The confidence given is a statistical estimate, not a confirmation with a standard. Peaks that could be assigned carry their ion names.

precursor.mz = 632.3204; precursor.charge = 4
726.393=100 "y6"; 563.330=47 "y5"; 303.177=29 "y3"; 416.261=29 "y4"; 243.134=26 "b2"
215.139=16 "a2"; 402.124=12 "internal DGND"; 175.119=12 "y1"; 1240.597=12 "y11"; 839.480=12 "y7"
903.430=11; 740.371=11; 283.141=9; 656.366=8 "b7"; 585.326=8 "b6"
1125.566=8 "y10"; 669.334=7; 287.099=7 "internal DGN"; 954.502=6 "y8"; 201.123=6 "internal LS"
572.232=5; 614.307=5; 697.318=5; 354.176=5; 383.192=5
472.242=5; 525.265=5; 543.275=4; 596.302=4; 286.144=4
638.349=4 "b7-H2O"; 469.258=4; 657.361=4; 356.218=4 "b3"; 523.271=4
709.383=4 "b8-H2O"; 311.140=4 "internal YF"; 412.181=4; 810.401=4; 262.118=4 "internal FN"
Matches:
* LELSAAAAFNGAGIDGNDIYFLGAR, high, 99%
Intensity explained: 77%
Backbone bonds with an ion: 13 of 24
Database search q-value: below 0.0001
Source protein: Outer membrane porin (Pden_2763, A1B5Q3)
Location: 253-277
Organism: Paracoccus denitrificans
Order taken from the database: L1-E2, S4-A6, A8-I14, G16-N17, G23-A24

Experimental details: The biological source of the sample is Paracoccus denitrificans SD1. Sample conditions: material: cells. Protein cleavage by trypsin. Data were collected with HCD fragmentation on Orbitrap Exploris 480.